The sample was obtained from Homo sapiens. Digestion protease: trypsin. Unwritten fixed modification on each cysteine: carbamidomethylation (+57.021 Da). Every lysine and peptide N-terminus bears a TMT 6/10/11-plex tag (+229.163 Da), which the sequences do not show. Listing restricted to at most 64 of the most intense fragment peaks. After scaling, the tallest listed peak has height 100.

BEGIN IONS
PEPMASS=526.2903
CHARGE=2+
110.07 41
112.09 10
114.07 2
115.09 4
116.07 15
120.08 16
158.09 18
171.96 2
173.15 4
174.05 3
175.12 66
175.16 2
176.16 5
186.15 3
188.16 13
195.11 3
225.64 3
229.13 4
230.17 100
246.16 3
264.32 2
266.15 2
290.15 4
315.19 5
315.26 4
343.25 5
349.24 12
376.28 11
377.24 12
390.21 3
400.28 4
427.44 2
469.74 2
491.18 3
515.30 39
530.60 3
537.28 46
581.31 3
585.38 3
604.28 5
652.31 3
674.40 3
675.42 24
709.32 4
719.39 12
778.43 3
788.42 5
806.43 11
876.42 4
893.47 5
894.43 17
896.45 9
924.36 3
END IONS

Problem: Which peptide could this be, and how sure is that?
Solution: LGDFGSAR
ID confidence: confident

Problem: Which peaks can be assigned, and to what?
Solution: 112.09 is immonium R-17, 120.08 is immonium F, 158.09 is y1-17, 175.12 is y1, 229.13 is y2-17, 230.17 is whole tag, 246.16 is y2, 315.26 is a1, 343.25 is b1, 390.21 is y4, 400.28 is b2, 515.30 is b3, 537.28 is y5, 652.31 is y6, 709.32 is y7, 719.39 is b5, 778.43 is a6, 788.42 is b6-18, 806.43 is b6

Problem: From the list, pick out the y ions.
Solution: y1, y2, y4, y5, y6 and y7.

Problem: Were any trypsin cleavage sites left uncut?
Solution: None present.

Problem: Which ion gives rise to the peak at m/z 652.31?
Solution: The peak at m/z 652.31 is assigned to y6, which represents the last 6 residues (DFGSAR), charge 1+.